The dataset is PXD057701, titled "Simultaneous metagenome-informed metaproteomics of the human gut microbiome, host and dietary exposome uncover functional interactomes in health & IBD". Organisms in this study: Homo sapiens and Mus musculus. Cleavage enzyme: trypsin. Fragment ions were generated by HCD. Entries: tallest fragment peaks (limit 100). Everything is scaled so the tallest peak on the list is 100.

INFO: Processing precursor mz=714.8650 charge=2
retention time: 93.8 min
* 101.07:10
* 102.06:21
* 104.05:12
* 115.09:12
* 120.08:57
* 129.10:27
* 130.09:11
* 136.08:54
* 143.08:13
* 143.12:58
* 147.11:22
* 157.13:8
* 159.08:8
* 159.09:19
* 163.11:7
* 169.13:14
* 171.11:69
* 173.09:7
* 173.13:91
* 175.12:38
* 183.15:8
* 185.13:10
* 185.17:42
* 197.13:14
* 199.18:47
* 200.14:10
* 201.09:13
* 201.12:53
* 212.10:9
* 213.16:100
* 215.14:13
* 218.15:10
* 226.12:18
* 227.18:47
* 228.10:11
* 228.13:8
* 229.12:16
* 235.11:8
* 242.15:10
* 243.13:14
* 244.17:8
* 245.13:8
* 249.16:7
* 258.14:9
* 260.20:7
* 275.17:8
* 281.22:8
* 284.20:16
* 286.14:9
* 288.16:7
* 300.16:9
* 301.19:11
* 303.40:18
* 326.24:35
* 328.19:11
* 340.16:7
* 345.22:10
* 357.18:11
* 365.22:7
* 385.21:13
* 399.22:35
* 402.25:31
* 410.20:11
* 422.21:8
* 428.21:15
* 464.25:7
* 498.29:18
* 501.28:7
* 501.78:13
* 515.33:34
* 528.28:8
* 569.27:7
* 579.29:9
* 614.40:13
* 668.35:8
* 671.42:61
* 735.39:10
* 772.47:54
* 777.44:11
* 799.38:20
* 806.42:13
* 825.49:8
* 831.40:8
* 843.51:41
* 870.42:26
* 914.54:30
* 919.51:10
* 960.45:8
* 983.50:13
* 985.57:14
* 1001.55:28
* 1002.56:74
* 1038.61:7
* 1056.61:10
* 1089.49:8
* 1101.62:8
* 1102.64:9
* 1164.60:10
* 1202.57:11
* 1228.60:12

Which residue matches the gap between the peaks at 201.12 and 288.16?
Measured gap 87.04 versus residue mass 87.03: a match to serine (S).

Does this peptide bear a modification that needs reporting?
Yes. To report: oxidation on M11.

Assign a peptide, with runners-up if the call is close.
SISSALAMVFM(+15.99)GAK
Match confidence: high, 99%
Lower-ranked matches: -

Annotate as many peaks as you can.
mz,ion
147.11,y1
218.15,y2
275.17,y3
422.21,y4
569.27,y5
668.35,y6
799.38,y7
870.42,y8
983.50,y9
1228.60,y12
201.12,b2
288.16,b3
129.10,y1-H2O
130.09,y1-NH3
200.14,y2-H2O
258.14,y3-NH3
735.39,y7-CH4SO
806.42,y8-CH4SO
919.51,y9-CH4SO
1164.60,y12-CH4SO
357.18,b4-H2O
428.21,b5-H2O
173.13,a2
104.05,M immonium
120.08,F immonium
Looks chimeric with: AVLDVAETGTEAAAATGVIGGIR [z=3] - b2 171.11, y1 175.12, b3 284.20, y3 345.22, b4 399.22, y4 402.25, b5 498.29, y5 515.33, y6 614.40, y7 671.42, y8 772.47, y9 843.51, y10 914.54, y12 1056.61